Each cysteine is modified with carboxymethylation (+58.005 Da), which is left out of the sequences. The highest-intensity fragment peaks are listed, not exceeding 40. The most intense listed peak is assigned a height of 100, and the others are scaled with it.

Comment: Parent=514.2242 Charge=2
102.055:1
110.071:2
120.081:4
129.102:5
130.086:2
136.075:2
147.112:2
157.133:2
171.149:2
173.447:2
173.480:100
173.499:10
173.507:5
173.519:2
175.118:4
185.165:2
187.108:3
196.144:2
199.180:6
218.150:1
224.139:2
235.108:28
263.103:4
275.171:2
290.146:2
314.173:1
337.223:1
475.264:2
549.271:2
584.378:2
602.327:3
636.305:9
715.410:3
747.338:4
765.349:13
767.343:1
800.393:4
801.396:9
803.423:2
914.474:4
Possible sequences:
#1 DFESCLGAK (confidence 99%)
Modified residues: only the fixed ones | Calculated mass: 1026.4328 Da | Precursor error: +1.0 ppm | Explained intensity: 30% | Backbone bonds with an ion: 6 of 8
Ion assignments:
147.11 → y1
218.15 → y2
275.17 → y3
549.27 → y5
636.31 → y6
765.35 → y7
263.10 → b2
129.10 → y1-H2O
130.09 → y1-NH3
747.34 → y7-H2O
235.11 → a2
102.06 → Imm-E
120.08 → Imm-F

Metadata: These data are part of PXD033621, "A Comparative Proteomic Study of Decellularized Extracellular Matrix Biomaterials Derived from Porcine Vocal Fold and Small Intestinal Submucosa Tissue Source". The sample originates from Sus scrofa. The sample: material: vocal fold; treatment: native (not decellularized). Protein digestion was performed with trypsin. Instrument = Orbitrap Fusion.